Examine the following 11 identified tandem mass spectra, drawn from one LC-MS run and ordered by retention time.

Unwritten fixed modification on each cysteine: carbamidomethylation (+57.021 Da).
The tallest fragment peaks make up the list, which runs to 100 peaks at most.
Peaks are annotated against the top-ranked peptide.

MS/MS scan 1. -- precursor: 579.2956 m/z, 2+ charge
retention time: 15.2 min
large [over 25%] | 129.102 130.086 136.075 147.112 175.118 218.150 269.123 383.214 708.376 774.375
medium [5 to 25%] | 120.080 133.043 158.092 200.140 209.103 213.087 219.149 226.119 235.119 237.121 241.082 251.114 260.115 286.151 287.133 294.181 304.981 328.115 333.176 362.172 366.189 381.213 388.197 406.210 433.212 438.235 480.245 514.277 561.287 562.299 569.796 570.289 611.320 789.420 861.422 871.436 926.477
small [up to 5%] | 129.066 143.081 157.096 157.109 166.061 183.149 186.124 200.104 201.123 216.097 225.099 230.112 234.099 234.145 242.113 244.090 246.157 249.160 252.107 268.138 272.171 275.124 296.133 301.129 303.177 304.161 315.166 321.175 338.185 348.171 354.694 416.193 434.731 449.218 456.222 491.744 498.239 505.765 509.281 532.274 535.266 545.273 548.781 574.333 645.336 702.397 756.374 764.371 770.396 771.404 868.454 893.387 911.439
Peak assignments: {"136.075": "immonium Y", "157.109": "y1-H2O+", "158.092": "y1-NH3+", "175.118": "y1+", "209.103": "internal HA", "246.157": "y2+", "268.138": "b2-H2O+", "269.123": "b2-NH3+", "286.151": "b2+", "321.175": "b5-H2O++", "354.694": "y6++", "366.189": "y3-NH3+", "383.214": "y3+", "449.218": "b3+", "456.222": "b7++", "491.744": "b8++", "498.239": "y4+", "505.765": "y8-NH3++", "514.277": "y8++", "569.796": "p-H2O++", "570.289": "p-NH3++", "611.320": "y5+", "708.376": "y6+", "756.374": "b6-H2O+", "774.375": "b6+", "871.436": "y7+", "911.439": "b7+"}
Putative IDs:
* ERYPIDHAR isolated at M+1 (prob. 0.99)
Modified residues: none; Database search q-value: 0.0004; Order taken from the database: none

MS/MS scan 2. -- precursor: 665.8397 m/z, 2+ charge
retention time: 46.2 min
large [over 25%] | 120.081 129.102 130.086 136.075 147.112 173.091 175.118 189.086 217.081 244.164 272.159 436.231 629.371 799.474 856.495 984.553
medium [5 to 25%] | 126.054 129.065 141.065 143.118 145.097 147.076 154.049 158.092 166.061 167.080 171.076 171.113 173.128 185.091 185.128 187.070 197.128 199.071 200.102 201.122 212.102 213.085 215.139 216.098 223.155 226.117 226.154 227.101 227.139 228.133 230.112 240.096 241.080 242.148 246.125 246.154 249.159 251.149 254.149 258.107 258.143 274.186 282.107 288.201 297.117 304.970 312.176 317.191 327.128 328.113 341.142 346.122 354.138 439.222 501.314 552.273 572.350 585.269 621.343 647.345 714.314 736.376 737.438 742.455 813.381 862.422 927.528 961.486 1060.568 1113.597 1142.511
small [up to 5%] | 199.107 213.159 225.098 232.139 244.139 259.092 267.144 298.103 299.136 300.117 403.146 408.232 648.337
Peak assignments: {"158.092": "y1-NH3+", "175.118": "y1+", "189.086": "a2+", "199.071": "b2-H2O+", "200.102": "internal GAA", "217.081": "b2+", "228.133": "internal GGL", "240.096": "internal EGA-H2O", "242.148": "internal LGA", "246.154": "y2+", "258.107": "internal EGA", "317.191": "y3+", "328.113": "b3-H2O+", "346.122": "b3+", "403.146": "b4+", "501.314": "y5+", "572.350": "y6+", "629.371": "y7+", "742.455": "y8+", "799.474": "y9+", "856.495": "y10+", "927.528": "y11+", "984.553": "y12+", "1113.597": "y13+"}
Putative IDs:
* SEEGAGGLGAALAAR isolated at M+1 (prob. 0.99)
Modified residues: none; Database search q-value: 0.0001; Order taken from the database: S1-E2, A11-L12

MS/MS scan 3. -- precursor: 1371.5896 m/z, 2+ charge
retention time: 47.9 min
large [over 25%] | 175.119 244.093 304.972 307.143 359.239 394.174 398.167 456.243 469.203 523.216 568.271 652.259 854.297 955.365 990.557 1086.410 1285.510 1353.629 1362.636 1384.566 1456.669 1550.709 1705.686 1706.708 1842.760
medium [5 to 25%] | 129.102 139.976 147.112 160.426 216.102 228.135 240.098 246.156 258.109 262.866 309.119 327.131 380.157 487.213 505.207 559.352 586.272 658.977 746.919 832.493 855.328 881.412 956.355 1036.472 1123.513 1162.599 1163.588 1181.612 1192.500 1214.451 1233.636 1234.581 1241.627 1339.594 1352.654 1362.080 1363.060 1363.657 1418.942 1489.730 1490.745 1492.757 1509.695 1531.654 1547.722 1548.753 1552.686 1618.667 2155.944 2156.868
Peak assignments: {"129.102": "y1-H2O+", "147.112": "y1+", "240.098": "b2-H2O+", "258.109": "b2+", "307.143": "y2+", "327.131": "b3-H2O+", "394.174": "y3+", "398.167": "b4-H2O+", "469.203": "b5-H2O+", "487.213": "b5+", "505.207": "y4-H2O+", "523.216": "y4+", "568.271": "b6-H2O+", "586.272": "b6+", "652.259": "y5+", "881.412": "b9-H2O+", "955.365": "y8+", "1036.472": "b10+", "1086.410": "y9+", "1123.513": "b11+", "1214.451": "y10+", "1285.510": "y11+", "1339.594": "b13-H2O+", "1362.080": "p-H2O++", "1384.566": "y12+", "1456.669": "b14+", "1509.695": "b15-H2O+", "1531.654": "y13+", "1618.667": "y14+", "1705.686": "y15+", "1842.760": "y16+"}
Putative IDs:
* EQSAAVANQHSSFVAQMTSDEESCK isolated at M+1 (prob. 0.99)
Modified residues: only the fixed ones; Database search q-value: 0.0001; Order taken from the database: E1-Q2, S3-A5, A7-Q9, T18-D20

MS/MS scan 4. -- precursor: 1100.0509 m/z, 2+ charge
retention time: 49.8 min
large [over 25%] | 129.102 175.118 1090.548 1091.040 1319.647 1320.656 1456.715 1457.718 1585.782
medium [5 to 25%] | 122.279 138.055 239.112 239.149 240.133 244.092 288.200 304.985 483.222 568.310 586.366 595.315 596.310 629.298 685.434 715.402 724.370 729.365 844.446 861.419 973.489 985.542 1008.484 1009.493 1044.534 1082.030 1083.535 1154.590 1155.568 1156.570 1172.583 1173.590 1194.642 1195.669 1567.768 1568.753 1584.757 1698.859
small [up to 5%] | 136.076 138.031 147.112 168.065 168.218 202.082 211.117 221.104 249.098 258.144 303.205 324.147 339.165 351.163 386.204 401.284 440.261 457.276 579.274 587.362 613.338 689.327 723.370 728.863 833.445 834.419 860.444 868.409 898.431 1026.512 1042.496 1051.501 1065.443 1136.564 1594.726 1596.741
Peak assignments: {"175.118": "y1+", "239.149": "b2-H2O+", "240.133": "b2-NH3+", "244.092": "internal EN", "258.144": "internal KE", "288.200": "y2+", "386.204": "b3+", "401.284": "y3+", "483.222": "b4-NH3+", "586.366": "y5+", "595.315": "b5-H2O+", "596.310": "b5-NH3+", "613.338": "b5+", "715.402": "y6+", "723.370": "b6-H2O+", "724.370": "b6-NH3+", "728.863": "y12++", "729.365": "y12++ isotope", "844.446": "y7+", "860.444": "b7-H2O+", "861.419": "b7-NH3+", "973.489": "y8+", "1008.484": "b8-NH3+", "1009.493": "b8-NH3+ isotope", "1026.512": "y9-H2O+", "1044.534": "y9+", "1090.548": "p-NH3++", "1091.040": "p-NH3++ isotope", "1136.564": "b9-NH3+", "1154.590": "y10-H2O+", "1155.568": "y10-NH3+", "1156.570": "y10-NH3+ isotope", "1172.583": "y10+", "1173.590": "y10+ isotope", "1319.647": "y11+", "1320.656": "y11+ isotope", "1456.715": "y12+", "1457.718": "y12+ isotope", "1567.768": "y13-NH3+", "1584.757": "y13+", "1594.726": "b13-NH3+"}
Putative IDs:
* QKENIQHFQAEEEANLLR isolated at M+2 (prob. 0.99)
Modified residues: none; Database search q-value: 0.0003; Order taken from the database: Q1-E3, N4-I5, A14-N15

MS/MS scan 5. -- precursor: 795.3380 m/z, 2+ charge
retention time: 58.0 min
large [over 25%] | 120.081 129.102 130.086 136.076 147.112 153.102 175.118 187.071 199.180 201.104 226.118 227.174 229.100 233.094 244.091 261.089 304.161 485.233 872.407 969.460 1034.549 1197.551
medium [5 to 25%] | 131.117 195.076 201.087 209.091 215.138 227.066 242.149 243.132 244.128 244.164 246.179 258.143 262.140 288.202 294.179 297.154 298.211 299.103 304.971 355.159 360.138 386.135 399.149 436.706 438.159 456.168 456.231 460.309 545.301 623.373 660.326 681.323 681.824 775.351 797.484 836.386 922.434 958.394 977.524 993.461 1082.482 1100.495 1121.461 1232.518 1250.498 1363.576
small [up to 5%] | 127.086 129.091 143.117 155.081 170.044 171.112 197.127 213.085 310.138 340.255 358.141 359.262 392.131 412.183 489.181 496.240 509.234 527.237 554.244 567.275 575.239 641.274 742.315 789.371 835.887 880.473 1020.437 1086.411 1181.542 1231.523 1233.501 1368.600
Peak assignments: {"175.118": "y1+", "233.094": "a2+", "261.089": "b2+", "288.202": "y2+", "310.138": "internal PPD", "358.141": "internal EMP", "360.138": "internal MPM", "392.131": "b3+", "436.706": "y7++", "456.168": "internal PDDQ", "485.233": "y8++", "489.181": "b4+", "545.301": "y4+", "660.326": "y5+", "775.351": "y6+", "872.407": "y7+", "969.460": "y8+", "1082.482": "y9-H2O+", "1100.495": "y9+", "1197.551": "y10+"}
Putative IDs:
* MEMPMPPDDQELR isolated at M+1 (prob. 0.99)
Modified residues: none; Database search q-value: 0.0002; Order taken from the database: M1-E2, Q10-E11

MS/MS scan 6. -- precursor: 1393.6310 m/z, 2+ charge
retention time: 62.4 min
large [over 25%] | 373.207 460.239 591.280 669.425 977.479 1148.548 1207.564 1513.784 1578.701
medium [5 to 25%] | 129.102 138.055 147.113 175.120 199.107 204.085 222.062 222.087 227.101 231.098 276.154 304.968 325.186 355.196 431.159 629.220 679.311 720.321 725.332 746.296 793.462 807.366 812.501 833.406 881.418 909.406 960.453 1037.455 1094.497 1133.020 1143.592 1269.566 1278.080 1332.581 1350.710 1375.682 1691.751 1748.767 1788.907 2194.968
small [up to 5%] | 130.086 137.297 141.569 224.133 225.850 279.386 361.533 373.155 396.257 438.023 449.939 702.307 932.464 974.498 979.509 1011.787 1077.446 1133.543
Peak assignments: {"129.102": "y1-H2O+", "130.086": "y1-NH3+", "147.113": "y1+", "199.107": "internal EP-CO", "227.101": "internal EP", "231.098": "b2+", "276.154": "y2+", "355.196": "y3-H2O+", "373.207": "y3+", "431.159": "internal PSMD", "460.239": "y4+", "591.280": "y5+", "702.307": "y6-H2O+", "720.321": "y6+", "833.406": "y7+", "909.406": "b9+", "932.464": "y8+", "1037.455": "b10+", "1077.446": "b11-NH3+", "1094.497": "b11+", "1148.548": "y10+", "1207.564": "b12+", "1269.566": "y24-NH3++", "1278.080": "y24++", "1578.701": "y14+", "2194.968": "b21+"}
Putative IDs:
* TEPGTATNHQGLPSMDSEVLEMSPEK isolated at M+1 (prob. 0.99)
Modified residues: none; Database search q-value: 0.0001; Order taken from the database: T1-E2, P3-H9, P13-D16, S17-E18

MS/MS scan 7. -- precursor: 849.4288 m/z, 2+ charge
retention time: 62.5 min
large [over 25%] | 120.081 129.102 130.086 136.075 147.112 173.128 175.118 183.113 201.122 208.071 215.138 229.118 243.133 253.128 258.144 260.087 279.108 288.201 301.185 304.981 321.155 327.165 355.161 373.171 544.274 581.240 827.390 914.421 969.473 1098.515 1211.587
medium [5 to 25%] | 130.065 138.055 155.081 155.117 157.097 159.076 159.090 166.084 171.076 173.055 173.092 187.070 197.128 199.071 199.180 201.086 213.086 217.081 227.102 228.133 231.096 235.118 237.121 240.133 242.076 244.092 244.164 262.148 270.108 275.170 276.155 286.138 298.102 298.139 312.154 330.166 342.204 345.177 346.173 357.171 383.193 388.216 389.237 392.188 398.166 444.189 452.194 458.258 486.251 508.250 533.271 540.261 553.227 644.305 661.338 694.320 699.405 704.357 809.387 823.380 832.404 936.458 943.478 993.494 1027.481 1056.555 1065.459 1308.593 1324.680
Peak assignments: {"129.102": "y1-H2O+", "130.086": "y1-NH3+", "147.112": "y1+", "159.090": "immonium W", "173.055": "b2+", "242.076": "b3-H2O+", "258.144": "y2-H2O+", "260.087": "b3+", "276.155": "y2+", "345.177": "a4+", "355.161": "b4-H2O+", "373.171": "b4+", "389.237": "y3+", "444.189": "internal QWE", "458.258": "a5+", "486.251": "b5+", "508.250": "internal LEHQ", "581.240": "internal EHQW", "704.357": "y5+", "832.404": "y6+", "969.473": "y7+", "993.494": "b9+", "1098.515": "y8+", "1211.587": "y9+", "1324.680": "y10+"}
Putative IDs:
* GDSLILEHQWELEK isolated at M+1 (prob. 0.99)
Modified residues: none; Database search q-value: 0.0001; Order taken from the database: G1-D2, W10-E11

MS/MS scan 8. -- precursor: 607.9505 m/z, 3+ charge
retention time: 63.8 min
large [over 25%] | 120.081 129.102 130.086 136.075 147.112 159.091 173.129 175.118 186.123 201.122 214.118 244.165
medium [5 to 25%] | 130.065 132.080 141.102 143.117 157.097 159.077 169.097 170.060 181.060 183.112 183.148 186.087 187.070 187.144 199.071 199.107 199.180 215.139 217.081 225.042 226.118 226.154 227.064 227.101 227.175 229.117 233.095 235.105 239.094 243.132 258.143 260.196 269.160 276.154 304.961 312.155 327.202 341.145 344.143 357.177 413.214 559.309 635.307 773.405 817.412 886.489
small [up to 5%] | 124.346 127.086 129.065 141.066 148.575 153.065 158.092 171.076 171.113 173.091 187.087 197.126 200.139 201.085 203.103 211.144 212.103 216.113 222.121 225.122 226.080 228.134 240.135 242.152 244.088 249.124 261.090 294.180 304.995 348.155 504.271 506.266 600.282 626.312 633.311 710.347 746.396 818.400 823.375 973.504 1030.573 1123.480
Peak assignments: {"120.081": "immonium F", "129.102": "y1-H2O+", "130.086": "y1-NH3+", "147.112": "y1+", "159.091": "immonium W", "186.123": "a2+", "214.118": "b2+", "226.154": "y2-H2O+", "244.165": "y2+", "327.202": "b3+", "506.266": "y4+", "635.307": "y5+", "823.375": "y7+", "1123.480": "y10+"}
Putative IDs:
* NVLGWQDANSTEFDPK isolated at M+1 (prob. 0.99)
Modified residues: none; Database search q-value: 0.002; Order taken from the database: N1-V2, G4-Q6, D7-N9, S10-T11, F13-D14

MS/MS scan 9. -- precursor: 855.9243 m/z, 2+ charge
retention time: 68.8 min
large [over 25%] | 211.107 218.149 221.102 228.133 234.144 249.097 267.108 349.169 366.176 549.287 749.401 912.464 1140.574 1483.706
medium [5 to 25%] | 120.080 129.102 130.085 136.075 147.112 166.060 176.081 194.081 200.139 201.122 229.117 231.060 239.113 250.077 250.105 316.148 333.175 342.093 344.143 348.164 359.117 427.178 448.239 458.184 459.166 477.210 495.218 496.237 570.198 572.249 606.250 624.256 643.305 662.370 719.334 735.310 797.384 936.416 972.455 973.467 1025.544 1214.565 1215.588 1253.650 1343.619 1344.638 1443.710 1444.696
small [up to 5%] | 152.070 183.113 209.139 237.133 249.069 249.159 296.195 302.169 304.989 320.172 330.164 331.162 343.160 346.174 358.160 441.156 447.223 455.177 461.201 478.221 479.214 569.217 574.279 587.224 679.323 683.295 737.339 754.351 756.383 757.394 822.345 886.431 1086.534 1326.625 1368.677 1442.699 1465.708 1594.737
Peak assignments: {"129.102": "y1-H2O+", "130.085": "y1-NH3+", "136.075": "immonium Y", "147.112": "y1+", "200.139": "a2+", "211.107": "b2-NH3+", "228.133": "b2+", "234.144": "y2+", "302.169": "internal SLT", "316.148": "internal TVD", "331.162": "y3-H2O+", "343.160": "b3+", "344.143": "internal N[+0.9840]DI", "349.169": "y3+", "359.117": "internal QN[+0.9840]D", "441.156": "b4-NH3+", "448.239": "y4+", "458.184": "b4+", "479.214": "internal DIYS", "549.287": "y5+", "662.370": "y6+", "749.401": "y7+", "797.384": "y14-H2O++", "912.464": "y8+", "1025.544": "y9+", "1140.574": "y10+", "1253.650": "y11+", "1368.677": "y12+", "1465.708": "y13-H2O+", "1483.706": "y13+", "1594.737": "y14-NH3+"}
Putative IDs:
* VQN[+0.9840]DIDIYSLTVDSK (prob. 0.99)
Modified residues: deamidation on N3; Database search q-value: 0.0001; Order taken from the database: V1-Q2

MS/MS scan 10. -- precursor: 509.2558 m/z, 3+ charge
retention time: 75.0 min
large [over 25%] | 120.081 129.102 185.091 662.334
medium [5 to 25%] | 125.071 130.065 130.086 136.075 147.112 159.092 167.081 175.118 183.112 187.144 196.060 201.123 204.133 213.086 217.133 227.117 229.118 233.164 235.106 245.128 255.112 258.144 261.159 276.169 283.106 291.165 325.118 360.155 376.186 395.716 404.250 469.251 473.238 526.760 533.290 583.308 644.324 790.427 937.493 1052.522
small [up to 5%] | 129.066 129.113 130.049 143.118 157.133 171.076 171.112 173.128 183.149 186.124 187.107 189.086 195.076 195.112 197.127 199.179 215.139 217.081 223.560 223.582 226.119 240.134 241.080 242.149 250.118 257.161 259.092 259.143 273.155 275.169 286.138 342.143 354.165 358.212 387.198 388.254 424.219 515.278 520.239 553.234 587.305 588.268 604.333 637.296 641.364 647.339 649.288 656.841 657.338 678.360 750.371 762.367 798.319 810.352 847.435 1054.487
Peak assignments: {"120.081": "immonium F", "129.102": "y1-H2O+", "130.086": "y1-NH3+", "147.112": "y1+", "173.128": "internal LS-CO", "183.112": "internal LS-H2O", "185.091": "a2+", "186.124": "y2-H2O+", "187.107": "y2-NH3+", "195.076": "b2-H2O+", "201.123": "internal LS", "204.133": "y2+", "213.086": "b2+", "217.133": "internal PF-CO", "229.118": "internal LD", "233.164": "internal FL-CO", "241.080": "internal EE-H2O", "245.128": "internal PF", "258.144": "y5-H2O++", "259.092": "internal EE", "261.159": "internal FL", "273.155": "y3-H2O+", "276.169": "internal FK", "291.165": "y3+", "342.143": "b3-H2O+", "358.212": "internal PFL", "360.155": "b3+", "376.186": "internal FLD", "395.716": "y7++", "404.250": "y4+", "469.251": "y8++", "473.238": "b4+", "515.278": "y5-H2O+", "520.239": "internal DFKE", "526.760": "y9++", "533.290": "y5+", "583.308": "y10++", "588.268": "b5+", "644.324": "y6-H2O+", "656.841": "y11++", "657.338": "y11++ isotope", "662.334": "y6+", "790.427": "y7+", "937.493": "y8+", "1052.522": "y9+"}
Putative IDs:
* DPFLDFKEELSGK isolated at M+1 (prob. 0.99)
Modified residues: none; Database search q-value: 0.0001; Order taken from the database: D1-P2

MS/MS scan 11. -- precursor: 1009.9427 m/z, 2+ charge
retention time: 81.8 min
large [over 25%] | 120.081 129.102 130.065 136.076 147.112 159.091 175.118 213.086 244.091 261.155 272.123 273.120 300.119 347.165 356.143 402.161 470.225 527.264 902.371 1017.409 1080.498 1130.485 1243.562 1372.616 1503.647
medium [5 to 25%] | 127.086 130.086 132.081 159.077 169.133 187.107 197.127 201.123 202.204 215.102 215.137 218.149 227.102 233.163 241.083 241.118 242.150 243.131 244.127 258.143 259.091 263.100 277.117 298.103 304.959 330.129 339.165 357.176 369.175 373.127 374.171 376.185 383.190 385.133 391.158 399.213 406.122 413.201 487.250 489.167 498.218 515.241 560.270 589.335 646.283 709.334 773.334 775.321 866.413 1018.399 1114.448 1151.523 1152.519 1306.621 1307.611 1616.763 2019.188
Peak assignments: {"159.077": "b2+", "175.118": "y1+", "273.120": "b3+", "339.165": "internal NEL-H2O", "357.176": "internal NEL", "374.171": "internal ELM", "385.133": "b4-NH3+", "399.213": "y3+", "402.161": "b4+", "487.250": "a5+", "498.218": "b5-NH3+", "515.241": "b5+", "527.264": "y4+", "646.283": "b6+", "773.334": "y6+", "775.321": "b7+", "902.371": "y7+", "1017.409": "y8+", "1130.485": "y9+", "1243.562": "y10+", "1372.616": "y11+", "1503.647": "y12+", "1616.763": "y13+"}
Putative IDs:
* TGNELMEILDEMDQSHR isolated at M+1 (prob. 0.90)
Modified residues: none; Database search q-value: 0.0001; Order taken from the database: T1-G2, M12-D13, S15-H16

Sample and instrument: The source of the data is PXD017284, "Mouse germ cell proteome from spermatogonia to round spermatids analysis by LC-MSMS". Sample from Mus musculus. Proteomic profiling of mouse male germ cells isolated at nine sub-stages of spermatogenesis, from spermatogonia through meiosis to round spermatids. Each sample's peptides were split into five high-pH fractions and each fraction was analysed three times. Conditions of this sample: material: male germ cells; fraction: fraction 1. The digesting enzyme was trypsin. The instrument was Q Exactive HF, and the fragmentation method was HCD.